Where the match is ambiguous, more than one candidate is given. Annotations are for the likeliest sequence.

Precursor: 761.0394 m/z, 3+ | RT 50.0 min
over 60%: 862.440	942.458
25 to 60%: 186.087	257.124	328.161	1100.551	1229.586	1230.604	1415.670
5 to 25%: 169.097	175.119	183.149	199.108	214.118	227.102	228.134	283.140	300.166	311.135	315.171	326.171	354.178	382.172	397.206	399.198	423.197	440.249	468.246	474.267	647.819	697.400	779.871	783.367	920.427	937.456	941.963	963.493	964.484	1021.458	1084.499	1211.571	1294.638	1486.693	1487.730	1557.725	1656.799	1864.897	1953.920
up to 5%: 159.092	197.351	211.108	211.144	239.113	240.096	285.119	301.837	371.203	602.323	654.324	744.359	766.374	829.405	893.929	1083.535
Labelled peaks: 175.119 [y1]; 474.267 [y4]; 602.323 [y5]; 862.440 [y7]; 963.493 [y8]; 1100.551 [y9]; 1229.586 [y10]; 1415.670 [y11]; 1486.693 [y12]; 1557.725 [y13]; 1656.799 [y14]; 941.963 [y16++]; 1953.920 [y17]; 214.118 [b3]; 328.161 [b4]; 399.198 [b5]; 1083.535 [y9-NH3]; 1211.571 [y10-H2O]; 311.135 [b4-NH3]; 382.172 [b5-NH3]; 300.166 [a4]; 371.203 [a5]; 169.097 [int AP]; 186.087 [int AN]; 199.108 [int TP]; 227.102 [int PE]; 239.113 [int HT]; 257.124 [int AAN]; 283.140 [int NAP]; 326.171 [int PEV]; 354.178 [int ANAP]; 397.206 [int APEV]; 468.246 [int PEVAA]; 654.324 [int PEVAAW]; 159.092 [imm W]
First choice: AAANAPEVAAWEHTPYQGIER
Confidence: 99%
Theoretical neutral mass: 2280.0923 Da
Matched intensity: 67%
Cleavages seen: 14 of 20
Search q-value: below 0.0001
Protein: Apple domain-containing protein (SMACR_06702, A0A8S8ZTX4)
Position in protein: 8-28
Measured neutral mass: 2280.096 Da
Order not fixed by the main ion series: P6-E7, P15-Y16, G18-E20

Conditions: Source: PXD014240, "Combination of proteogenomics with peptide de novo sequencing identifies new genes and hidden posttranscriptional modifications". Source species: Sordaria macrospora. The sample: strain: R19027 (wild type); genotype: wild type; genome: PRJNA391581; material: mycelium; time: 7 days; medium: BMM liquid medium; method: trypsin digestion, pH 8. Protein digestion was performed with trypsin.